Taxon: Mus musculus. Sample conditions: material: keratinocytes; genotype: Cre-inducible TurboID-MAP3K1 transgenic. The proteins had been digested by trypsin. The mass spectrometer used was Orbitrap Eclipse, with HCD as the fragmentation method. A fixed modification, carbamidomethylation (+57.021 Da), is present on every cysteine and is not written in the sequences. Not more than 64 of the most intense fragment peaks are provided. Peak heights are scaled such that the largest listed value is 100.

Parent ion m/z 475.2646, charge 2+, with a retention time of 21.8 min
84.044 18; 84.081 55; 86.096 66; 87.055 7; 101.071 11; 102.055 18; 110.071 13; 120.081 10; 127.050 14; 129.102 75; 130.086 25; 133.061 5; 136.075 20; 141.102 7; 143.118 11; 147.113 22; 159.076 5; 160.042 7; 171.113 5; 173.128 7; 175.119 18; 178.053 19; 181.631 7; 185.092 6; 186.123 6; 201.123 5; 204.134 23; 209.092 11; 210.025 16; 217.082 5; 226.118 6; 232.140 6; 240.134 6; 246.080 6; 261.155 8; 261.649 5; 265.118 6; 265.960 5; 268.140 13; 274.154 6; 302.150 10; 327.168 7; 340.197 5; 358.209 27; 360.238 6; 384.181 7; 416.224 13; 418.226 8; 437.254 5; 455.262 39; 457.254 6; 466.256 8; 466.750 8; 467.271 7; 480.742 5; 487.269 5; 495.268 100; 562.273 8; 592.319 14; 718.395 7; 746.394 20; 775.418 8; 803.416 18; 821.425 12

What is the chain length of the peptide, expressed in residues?
9 residues long.

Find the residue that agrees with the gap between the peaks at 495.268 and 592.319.
Gap of 97.051 observed, consistent with residue mass 97.053 for proline (P).

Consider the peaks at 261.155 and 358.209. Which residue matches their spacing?
A gap of 97.054 fits proline (P), residue mass 97.053.

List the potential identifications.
{"(-17.03)-QRLNPPGGK": "99%"}

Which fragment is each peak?
147.11,y1
204.13,y2
261.16,y3
358.21,y4
455.26,y5
268.14,b2
495.27,b4
592.32,b5
746.39,b7
803.42,b8
129.10,y1-H2O
130.09,y1-NH3
186.12,y2-H2O
340.20,y4-H2O
84.04,a1
467.27,a4
718.40,a7
775.42,a8
466.26,p-H2O^2
466.75,p-NH3^2
84.08,immonium K-NH3
86.10,immonium L/I
87.06,immonium N
101.07,immonium Q

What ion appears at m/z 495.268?
The signal at m/z 495.268 corresponds to b4, namely the first 4 residues (QRLN), charge 1+.

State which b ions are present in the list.
b2, b4, b5, b7 and b8.

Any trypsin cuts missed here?
1 found, after R2.